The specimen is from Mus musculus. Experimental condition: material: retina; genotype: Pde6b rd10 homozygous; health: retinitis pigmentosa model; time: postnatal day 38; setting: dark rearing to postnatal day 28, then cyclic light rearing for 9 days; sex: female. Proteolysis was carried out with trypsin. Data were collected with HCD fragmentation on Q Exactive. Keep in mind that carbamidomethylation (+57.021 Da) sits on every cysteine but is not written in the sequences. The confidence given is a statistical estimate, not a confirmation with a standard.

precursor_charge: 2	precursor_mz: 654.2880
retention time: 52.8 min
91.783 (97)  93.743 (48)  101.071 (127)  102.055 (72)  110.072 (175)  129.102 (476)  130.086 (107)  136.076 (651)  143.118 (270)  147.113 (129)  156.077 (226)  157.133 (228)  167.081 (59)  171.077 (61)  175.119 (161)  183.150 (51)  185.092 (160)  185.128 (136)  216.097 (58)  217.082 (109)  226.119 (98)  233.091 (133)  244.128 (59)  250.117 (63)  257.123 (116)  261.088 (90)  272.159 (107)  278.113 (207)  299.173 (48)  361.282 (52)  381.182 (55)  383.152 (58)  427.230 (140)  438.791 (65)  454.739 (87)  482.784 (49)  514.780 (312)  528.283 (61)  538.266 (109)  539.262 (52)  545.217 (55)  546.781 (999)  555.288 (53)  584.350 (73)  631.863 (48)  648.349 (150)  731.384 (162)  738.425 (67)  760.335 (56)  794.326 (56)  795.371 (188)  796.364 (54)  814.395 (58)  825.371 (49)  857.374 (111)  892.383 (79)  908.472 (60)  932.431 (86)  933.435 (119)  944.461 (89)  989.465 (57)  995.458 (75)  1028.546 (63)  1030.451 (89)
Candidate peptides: {"YNTDCVQGLTH": 0.99}
Mods: only the fixed ones | Theoretical neutral mass: 1306.5612 Da | Intensity explained: 28% | Protein match: Sodium/potassium-transporting ATPase subunit alpha-3 (Atp1a3, Q6PIC6) | Species: Mus musculus | Specificity: one end was not made by the enzyme
Fragment annotation: 101.071 = Q immonium, 110.072 = H immonium, 136.076 = Y immonium, 156.077 = y1, 250.117 = a2, 257.123 = y2, 261.088 = b2-NH3, 272.159 = int(GLT), 278.113 = b2, 299.173 = int(QGL), 427.230 = y4, 538.266 = y5-NH3, 555.288 = y5, 796.364 = y7-H2O, 814.395 = y7, 1030.451 = y9